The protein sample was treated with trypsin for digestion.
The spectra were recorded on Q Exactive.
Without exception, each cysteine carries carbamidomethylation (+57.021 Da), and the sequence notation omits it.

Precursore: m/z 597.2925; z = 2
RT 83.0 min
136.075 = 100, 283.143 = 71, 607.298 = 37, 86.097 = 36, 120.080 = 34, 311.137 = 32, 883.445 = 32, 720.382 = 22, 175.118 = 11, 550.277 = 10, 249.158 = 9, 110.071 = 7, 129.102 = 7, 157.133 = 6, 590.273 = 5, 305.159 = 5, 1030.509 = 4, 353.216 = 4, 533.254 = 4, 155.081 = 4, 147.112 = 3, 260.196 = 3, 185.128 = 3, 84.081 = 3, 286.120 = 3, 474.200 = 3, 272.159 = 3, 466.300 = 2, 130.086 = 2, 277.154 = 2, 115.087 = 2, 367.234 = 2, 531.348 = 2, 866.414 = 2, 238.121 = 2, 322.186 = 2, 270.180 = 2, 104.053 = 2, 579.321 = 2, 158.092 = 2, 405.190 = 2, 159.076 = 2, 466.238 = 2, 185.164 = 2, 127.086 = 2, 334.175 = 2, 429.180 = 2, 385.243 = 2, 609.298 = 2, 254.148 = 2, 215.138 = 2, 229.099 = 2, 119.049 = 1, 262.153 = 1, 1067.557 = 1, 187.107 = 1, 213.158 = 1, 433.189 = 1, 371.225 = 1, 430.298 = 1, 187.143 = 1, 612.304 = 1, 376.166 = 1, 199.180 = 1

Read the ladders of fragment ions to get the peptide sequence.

The neutral mass is 1192.570 Da for the 2+ precursor at m/z 597.2925.

The y series is read from the C-terminus and starts from water plus a proton (19.018):
y1 175.118: +156.100 = R
y2 322.186: +147.068 = F
y4 550.277: +228.091 = tentatively M + P, or N + N, order unknown
y5 607.298: +57.021 = G
y6 720.382: +113.084 = L/I
y7 883.445: +163.063 = Y
y8 1030.509: +147.064 = F
MH+ minus the last y ion: 163.07 = Y

Stepping through the b ions from the N-terminus, beginning from a proton (1.007):
b2 311.137: +310.130 = tentatively F + Y, order unknown
b3 474.200: +163.063 = Y

From these steps alone: YFYLG<228.091>FR. L = Leu or Ile.

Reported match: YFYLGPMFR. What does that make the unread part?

228.091: PM, 228.093 by calculation
Peptide mass: 1192.574 Da (calculated).

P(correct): 99%
Peak labels:
| m/z | ion |
|---|---|
| 86.097 | imm. L/I |
| 104.053 | imm. M |
| 120.080 | imm. F |
| 127.086 | internal GP-CO |
| 136.075 | imm. Y |
| 155.081 | internal GP |
| 158.092 | y1-NH3 |
| 175.118 | y1 |
| 229.099 | internal PM |
| 249.158 | internal YL-CO |
| 277.154 | internal YL |
| 283.143 | a2 |
| 286.120 | internal GPM |
| 305.159 | y2-NH3 |
| 311.137 | b2 |
| 322.186 | y2 |
| 334.175 | internal YLG |
| 376.166 | internal PMF |
| 433.189 | internal GPMF |
| 474.200 | b3 |
| 533.254 | y4-NH3 |
| 550.277 | y4 |
| 590.273 | y5-NH3 |
| 607.298 | y5 |
| 720.382 | y6 |
| 866.414 | y7-NH3 |
| 883.445 | y7 |
| 1030.509 | y8 |
Apparently also in the isolation window: ASGIHLVLATQRPSVDVLTGLIK, charge 4, m/z 597.85; its peaks: y1 147.112, b2 159.076, y2 260.196, y4 430.298, b5 466.238, y5 531.348, b6 579.321